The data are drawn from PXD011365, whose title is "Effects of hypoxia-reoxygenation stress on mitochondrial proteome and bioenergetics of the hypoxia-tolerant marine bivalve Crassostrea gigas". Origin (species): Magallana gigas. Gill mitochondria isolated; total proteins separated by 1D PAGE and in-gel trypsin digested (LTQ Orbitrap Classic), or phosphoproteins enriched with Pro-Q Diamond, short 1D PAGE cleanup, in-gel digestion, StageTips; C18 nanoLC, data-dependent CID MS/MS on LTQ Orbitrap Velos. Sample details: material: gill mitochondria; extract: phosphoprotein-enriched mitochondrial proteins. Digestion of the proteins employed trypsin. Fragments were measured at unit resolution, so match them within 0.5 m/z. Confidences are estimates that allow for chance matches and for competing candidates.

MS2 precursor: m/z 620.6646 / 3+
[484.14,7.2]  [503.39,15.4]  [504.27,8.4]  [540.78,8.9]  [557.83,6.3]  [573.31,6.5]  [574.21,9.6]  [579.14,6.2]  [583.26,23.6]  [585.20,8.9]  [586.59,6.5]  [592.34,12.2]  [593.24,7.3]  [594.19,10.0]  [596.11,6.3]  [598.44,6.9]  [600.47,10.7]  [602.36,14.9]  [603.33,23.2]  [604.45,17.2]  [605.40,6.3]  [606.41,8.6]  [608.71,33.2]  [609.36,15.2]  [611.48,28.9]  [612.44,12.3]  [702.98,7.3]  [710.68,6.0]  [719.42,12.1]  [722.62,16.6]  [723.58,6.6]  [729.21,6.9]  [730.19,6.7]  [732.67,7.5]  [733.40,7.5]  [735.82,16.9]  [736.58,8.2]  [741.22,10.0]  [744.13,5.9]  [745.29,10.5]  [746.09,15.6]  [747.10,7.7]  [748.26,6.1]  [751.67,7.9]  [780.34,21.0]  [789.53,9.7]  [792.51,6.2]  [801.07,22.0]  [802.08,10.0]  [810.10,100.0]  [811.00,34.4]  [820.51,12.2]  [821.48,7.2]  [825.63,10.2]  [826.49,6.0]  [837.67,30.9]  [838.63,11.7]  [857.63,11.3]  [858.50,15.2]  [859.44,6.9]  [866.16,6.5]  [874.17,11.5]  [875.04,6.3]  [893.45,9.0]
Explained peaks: {"y(4)": 503.39, "y(10)(2+)": 598.44, "y(6)": 719.42, "b(12)(2+)": 735.82, "b(6)": 780.34, "y(13)(2+)": 810.10, "y(7)": 820.51, "y(7) isotope": 821.48, "b(14)(2+)": 857.63, "y(14)(2+)": 874.17, "b(7)": 893.45}
Proposed peptides: {"IKEFFDIFTTDIKDK": "99%"}
Chemical formula: C88H134N18O26
Calculated monoisotopic mass: 1858.9717 Da
Precursor mass error: +0.2 ppm
Matched intensity: 27%
Bonds covered: 10 of 14
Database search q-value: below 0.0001
Source protein: Small ribosomal subunit protein mS31 (A0A8W8JDX6)
Measured neutral mass: 1858.972 Da
Order taken from the database: E3-F5, T10-D11, K13-D14